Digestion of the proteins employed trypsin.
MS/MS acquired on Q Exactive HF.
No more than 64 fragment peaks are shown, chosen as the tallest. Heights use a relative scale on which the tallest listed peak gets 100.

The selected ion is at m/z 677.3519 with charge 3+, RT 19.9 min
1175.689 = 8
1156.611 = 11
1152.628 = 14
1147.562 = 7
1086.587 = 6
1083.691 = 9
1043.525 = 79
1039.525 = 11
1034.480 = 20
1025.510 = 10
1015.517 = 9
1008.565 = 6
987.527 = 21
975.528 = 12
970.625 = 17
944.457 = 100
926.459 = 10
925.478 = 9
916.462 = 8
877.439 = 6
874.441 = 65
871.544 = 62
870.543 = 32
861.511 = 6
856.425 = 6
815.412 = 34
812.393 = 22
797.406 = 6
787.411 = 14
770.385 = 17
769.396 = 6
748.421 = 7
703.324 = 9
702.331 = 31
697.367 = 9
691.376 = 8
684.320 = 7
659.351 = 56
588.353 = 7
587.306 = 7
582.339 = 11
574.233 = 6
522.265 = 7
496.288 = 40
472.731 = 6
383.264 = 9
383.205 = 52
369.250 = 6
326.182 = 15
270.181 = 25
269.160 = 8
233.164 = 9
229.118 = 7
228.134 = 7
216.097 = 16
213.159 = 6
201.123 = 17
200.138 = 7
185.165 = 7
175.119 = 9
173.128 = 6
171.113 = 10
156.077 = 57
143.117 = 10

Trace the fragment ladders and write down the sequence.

Charge 3+ and m/z 677.3519 put the neutral mass of the precursor at 2029.034 Da.

y series | from C-terminus | start H2O + H+ (19.018):
y1 156.077: +137.059 = H
y2 269.160: +113.083 = L/I
y3 326.182: +57.022 = G
y4 383.205: +57.023 = G
y5 496.288: +113.083 = L/I
y6 659.351: +163.063 = Y
y7 787.411: +128.060 = Q
y8 874.441: +87.030 = S
y9 987.527: +113.086 = L/I
y10 1086.587: +99.060 = V
How far from the last y ion to MH+? 943.45 = a gap, not read here

b series, read from the N-terminus, beginning at a proton (1.007):
b? 587.306: +586.299 = a gap, not read here
b? 702.331: +115.025 = D
b? 815.412: +113.081 = L/I
b? 944.457: +129.045 = E
b? 1043.525: +99.068 = V
b? 1156.611: +113.086 = L/I

From these steps alone: [586.299 Da]DLEVLSQYLGGLH. Mass does not tell L from I, so L stands for either.

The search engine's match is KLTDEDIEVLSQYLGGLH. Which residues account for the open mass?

586.299 Da is KLTDE, whose residues add up to 586.296.
Its calculated mass is 2029.037 Da, and the precursor gives 2029.034.

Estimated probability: 99%
Fragment ions: 156.077 y1 | 269.160 y2 | 326.182 y3 | 383.205 y4 | 496.288 y5 | 659.351 y6 | 787.411 y7 | 874.441 y8 | 987.527 y9 | 1086.587 y10 | 587.306 b5 | 702.331 b6 | 815.412 b7 | 944.457 b8 | 472.731 b8(2+) | 1043.525 b9 | 522.265 b9(2+) | 1156.611 b10 | 770.385 y7-17 | 856.425 y8-18 | 684.320 b6-18 | 797.406 b7-18 | 1025.510 b9-18 | 916.462 a8 | 143.117 internal LG-28 | 171.113 internal LG | 173.128 internal LS-28 | 185.165 internal VL-28 | 201.123 internal LS | 213.159 internal VL | 216.097 internal SQ | 228.134 internal LGG | 229.118 internal DI